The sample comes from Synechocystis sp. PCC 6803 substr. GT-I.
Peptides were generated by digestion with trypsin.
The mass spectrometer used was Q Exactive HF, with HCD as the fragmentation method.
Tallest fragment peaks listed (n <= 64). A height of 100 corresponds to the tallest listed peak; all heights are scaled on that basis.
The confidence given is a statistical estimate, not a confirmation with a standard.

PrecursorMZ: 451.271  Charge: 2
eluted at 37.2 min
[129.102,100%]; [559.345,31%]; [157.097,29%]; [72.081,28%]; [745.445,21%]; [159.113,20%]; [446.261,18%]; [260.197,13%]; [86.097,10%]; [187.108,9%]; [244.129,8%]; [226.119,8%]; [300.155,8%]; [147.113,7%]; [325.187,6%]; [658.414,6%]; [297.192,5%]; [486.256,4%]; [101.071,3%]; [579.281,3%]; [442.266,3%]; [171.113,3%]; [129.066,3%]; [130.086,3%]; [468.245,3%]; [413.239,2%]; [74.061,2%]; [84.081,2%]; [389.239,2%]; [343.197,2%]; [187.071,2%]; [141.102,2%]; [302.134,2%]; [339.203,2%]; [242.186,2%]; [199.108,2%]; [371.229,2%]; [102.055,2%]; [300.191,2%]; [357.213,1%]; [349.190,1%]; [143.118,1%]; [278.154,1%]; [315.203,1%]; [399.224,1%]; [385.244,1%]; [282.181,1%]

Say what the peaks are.
147.113	y(1)
260.197	y(2)
389.239	y(3)
446.261	y(4)
559.345	y(5)
658.414	y(6)
745.445	y(7)
157.097	b(2)
244.129	b(3)
343.197	b(4)
130.086	y(1)-NH3
242.186	y(2)-H2O
371.229	y(3)-H2O
226.119	b(3)-H2O
325.187	b(4)-H2O
129.102	a(2)
315.203	a(4)
442.266	parent-H2O^2+
143.118	internal-IG-CO
159.113	internal-VS-CO
171.113	internal-IG
187.071	internal-GE
187.108	internal-VS
282.181	internal-SVI-H2O
300.155	internal-IGE
300.191	internal-SVI
357.213	internal-SVIG
399.224	internal-VIGE
413.239	internal-IGEL
72.081	Imm-V
84.081	Imm-K-NH3
86.097	Imm-L/I
102.055	Imm-E

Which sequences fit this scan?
{"GVSVIGELK": "almost certain, 99%"}

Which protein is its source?
Transcription regulator LexA (lexA, P73722), residues 75 to 83.

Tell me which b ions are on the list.
b2, b3 and b4.